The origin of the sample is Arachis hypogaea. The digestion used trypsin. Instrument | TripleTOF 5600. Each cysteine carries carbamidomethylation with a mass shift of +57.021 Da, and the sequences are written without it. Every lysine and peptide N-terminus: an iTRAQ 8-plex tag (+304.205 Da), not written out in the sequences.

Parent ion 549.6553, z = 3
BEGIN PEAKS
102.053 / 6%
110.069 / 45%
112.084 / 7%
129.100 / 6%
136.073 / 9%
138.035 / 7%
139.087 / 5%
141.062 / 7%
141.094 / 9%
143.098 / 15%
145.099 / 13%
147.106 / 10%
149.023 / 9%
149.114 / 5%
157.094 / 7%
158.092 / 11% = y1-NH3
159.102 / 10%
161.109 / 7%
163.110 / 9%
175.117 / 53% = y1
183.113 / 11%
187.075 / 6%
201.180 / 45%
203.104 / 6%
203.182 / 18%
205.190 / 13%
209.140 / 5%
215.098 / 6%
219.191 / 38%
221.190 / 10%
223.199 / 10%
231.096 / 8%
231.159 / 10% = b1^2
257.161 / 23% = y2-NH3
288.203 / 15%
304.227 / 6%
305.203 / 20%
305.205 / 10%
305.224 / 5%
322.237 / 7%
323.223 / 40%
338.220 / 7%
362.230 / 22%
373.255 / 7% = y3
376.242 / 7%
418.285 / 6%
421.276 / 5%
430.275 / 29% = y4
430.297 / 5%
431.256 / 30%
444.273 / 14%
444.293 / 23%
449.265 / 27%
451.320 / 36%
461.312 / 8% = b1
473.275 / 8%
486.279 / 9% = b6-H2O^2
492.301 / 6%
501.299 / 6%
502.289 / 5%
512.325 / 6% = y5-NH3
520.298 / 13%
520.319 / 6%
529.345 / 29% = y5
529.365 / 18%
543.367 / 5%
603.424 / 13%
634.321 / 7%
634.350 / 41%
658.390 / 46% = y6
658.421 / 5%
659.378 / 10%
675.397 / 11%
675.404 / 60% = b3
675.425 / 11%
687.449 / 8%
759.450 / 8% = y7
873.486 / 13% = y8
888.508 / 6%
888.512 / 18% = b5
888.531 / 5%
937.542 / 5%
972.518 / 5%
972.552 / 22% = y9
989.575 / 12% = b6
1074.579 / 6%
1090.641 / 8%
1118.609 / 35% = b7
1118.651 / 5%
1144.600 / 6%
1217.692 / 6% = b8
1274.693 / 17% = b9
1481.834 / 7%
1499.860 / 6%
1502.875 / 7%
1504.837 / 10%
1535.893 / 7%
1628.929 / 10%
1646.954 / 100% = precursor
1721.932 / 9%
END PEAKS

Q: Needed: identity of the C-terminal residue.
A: Arginine, i.e. R.

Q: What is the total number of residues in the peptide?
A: Its length is 12 residues.

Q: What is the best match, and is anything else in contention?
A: RVDVNTEVGVVR, probability 0.99